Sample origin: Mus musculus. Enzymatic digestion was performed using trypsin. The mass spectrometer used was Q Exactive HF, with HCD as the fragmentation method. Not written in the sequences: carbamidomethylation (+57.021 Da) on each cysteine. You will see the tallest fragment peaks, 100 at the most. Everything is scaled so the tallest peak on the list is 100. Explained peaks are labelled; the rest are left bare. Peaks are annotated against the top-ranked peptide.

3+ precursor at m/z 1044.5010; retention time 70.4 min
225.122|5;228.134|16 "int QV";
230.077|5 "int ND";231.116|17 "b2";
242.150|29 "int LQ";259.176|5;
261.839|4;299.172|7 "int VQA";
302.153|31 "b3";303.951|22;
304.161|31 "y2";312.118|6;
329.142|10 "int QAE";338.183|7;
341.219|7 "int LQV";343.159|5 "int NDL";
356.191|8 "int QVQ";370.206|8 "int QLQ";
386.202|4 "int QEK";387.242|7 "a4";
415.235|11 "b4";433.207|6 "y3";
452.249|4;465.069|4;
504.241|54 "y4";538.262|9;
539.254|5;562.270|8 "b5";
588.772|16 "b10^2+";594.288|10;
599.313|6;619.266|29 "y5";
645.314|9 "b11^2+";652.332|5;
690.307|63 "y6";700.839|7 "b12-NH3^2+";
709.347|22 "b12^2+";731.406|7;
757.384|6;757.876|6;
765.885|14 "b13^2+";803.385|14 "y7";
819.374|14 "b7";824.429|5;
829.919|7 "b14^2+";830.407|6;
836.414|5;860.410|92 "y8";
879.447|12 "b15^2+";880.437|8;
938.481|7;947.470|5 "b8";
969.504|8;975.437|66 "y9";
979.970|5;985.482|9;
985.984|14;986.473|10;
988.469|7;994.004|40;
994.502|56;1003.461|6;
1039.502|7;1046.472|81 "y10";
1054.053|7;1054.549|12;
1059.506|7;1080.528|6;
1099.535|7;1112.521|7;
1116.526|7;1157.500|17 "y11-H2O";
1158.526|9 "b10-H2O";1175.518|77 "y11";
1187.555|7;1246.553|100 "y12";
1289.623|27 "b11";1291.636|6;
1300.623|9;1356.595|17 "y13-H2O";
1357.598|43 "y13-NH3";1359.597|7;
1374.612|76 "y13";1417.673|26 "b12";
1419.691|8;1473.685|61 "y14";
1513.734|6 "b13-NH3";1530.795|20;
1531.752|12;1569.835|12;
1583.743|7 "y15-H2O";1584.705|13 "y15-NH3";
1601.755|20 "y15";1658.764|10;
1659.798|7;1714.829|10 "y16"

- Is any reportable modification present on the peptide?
  Yes. Reportable: oxidation on M5.

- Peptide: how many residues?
  A total of 28 residues.

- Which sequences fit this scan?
  MVALM(ox)QEKNDLQLQVQAEADGLADAEER
Probability correct: 99%

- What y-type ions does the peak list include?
  y2, y3, y4, y5, y6, y7, y8, y9, y10, y11, y12, y13, y14, y15 and y16.

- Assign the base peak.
  Ion y12 is the peak at m/z 1246.553: the last 12 residues (AEADGLADAEER), charge 1+.